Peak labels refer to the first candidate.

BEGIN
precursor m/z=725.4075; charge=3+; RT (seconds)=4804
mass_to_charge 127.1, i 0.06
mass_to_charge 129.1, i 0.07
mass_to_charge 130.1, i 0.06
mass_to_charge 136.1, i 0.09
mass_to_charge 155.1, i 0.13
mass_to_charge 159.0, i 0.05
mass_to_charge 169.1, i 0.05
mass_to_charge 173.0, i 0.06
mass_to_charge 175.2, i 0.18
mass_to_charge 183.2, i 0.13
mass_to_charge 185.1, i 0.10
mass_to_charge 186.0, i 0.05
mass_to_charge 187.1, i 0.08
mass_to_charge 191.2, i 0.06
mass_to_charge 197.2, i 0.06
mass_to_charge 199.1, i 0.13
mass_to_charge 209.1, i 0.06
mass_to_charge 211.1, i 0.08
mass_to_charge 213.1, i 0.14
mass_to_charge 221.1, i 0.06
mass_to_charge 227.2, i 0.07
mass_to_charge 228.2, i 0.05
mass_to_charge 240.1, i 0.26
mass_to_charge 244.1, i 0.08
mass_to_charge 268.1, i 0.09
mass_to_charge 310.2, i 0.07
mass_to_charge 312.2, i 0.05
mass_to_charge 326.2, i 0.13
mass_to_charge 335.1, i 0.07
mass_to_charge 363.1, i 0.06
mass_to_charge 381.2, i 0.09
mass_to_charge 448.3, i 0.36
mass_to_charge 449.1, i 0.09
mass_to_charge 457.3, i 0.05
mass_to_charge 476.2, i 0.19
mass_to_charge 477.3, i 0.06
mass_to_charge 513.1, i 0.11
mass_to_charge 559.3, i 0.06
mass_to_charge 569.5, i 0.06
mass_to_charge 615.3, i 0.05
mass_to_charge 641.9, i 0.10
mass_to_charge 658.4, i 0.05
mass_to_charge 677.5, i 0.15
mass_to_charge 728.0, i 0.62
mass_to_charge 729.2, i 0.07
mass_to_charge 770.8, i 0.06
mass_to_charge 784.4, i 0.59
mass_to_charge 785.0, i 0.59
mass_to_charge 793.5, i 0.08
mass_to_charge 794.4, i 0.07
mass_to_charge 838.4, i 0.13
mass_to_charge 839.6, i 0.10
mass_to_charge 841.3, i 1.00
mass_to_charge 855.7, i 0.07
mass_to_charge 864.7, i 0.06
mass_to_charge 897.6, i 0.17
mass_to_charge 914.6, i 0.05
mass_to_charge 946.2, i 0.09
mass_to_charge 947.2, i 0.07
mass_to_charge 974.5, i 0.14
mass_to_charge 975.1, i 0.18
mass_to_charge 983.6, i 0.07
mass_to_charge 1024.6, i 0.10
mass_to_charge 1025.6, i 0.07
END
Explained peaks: 159.0 Imm-W, 175.2 y1, 199.1 a2, 209.1 b2-H2O, 227.2 b2, 363.1 b4-H2O, 381.2 b4, 457.3 y3-NH3, 476.2 b5-H2O, 477.3 b5-H2O 13C, 641.9 y11^2, 677.5 y12^2, 728.0 y13^2, 784.4 y14^2, 838.4 y7, 841.3 y15^2, 897.6 y16^2, 946.2 y17^2, 974.5 y18^2
Top hit: EPGPILITASSNRPPAVLWR
Match confidence: firm
Close rivals: -
Molecular formula: C99H160N28O27
Calculated monoisotopic mass: 2173.2008 Da
Error: -0.0 ppm
Protein match: 3'(2'),5-bisphosphonucleoside 3'(2')-phosphohydrolase (cysQ, I7FGK6)
Residues: 140-159
Neutral mass: 2173.201 Da
Stretches of unproven order: E1-P2, S10-R13, P14-W19

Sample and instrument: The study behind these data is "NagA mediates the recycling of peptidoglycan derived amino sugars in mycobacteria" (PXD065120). The origin of the sample is Mycolicibacterium smegmatis. Sample conditions: material: whole cells; medium: Middlebrook 7H9; time: mid-exponential phase (OD600 0.8); genotype: wild type. Protease: trypsin. Spectra were acquired on Orbitrap Fusion. Fragment masses are of low resolution, good to about 0.5 m/z.